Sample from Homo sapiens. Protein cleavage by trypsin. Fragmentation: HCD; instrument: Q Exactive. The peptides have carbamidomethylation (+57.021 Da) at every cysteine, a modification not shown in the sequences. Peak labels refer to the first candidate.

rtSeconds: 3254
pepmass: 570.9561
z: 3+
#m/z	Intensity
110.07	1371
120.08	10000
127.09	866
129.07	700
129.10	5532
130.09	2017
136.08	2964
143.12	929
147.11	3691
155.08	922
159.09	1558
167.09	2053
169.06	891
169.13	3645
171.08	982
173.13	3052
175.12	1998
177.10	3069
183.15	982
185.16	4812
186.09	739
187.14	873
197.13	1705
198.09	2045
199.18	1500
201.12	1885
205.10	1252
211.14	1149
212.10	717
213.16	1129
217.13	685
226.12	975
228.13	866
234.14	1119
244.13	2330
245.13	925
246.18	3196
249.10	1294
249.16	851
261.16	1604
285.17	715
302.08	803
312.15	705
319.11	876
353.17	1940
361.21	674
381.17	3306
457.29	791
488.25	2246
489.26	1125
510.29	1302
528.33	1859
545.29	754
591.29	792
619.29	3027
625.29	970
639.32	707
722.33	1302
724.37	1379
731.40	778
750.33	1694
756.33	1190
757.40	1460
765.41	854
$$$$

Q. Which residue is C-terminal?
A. Lysine, symbol K.

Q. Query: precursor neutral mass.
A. 1709.846 Da; that is (m/z − 1.00728) times 3.

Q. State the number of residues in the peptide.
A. Residue count: 14.

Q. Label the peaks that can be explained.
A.
147.11,y1
261.16,y2
765.41,y6
488.25,b4
619.29,b5
750.33,b6
129.10,y1-H2O
130.09,y1-NH3
244.13,y2-NH3
591.29,a5
722.33,a6
136.08,immonium Y

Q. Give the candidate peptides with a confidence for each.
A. RTTEMMPVYLDLNK, probability 0.99

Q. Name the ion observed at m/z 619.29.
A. For m/z 619.29, the assignment is b5: the first 5 residues (RTTEM), charge 1+.

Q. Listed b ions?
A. b4, b5 and b6.

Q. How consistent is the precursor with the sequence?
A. Expected m/z 570.9566; deviation -0.9 ppm.